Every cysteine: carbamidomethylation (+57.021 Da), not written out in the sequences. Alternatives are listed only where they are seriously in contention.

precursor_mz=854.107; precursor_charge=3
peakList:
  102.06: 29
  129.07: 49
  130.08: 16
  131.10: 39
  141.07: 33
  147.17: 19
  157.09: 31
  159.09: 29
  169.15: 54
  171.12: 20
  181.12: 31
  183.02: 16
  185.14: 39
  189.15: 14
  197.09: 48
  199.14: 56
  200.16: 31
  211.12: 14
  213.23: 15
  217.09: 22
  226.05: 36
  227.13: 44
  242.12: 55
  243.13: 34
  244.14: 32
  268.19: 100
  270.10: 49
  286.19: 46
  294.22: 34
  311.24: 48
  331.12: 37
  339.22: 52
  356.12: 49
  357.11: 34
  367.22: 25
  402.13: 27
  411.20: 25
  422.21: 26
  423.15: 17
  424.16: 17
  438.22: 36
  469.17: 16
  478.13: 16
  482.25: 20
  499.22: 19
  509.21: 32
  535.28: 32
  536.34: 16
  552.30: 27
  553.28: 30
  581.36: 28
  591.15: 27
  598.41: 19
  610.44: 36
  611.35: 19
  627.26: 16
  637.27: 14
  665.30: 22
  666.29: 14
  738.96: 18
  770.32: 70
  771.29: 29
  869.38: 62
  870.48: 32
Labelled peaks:
y6	770.32
y7	869.38
y1-H2O	129.07
a2	131.10
y5	610.44
y4	509.21
y7 M+1	870.48
b2	159.09
y6 M+1	771.29
b4	402.13
y3	422.21
y5 M+1	611.35
b5	499.22
y1	147.17
Candidates, best first:
* ASENPVLQNIQADPTIVCTSFKK, probability 99%
Modifications: only the fixed ones; Molecular formula: C111H182N30O37S; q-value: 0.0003; Stretches of unproven order: A1-S2, E3-N4, V6-I16, F21-K22

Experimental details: The digest was prepared with trypsin. The instrument in this experiment was Orbitrap Fusion Lumos. Fragments were measured at unit resolution, so match them within 0.5 m/z.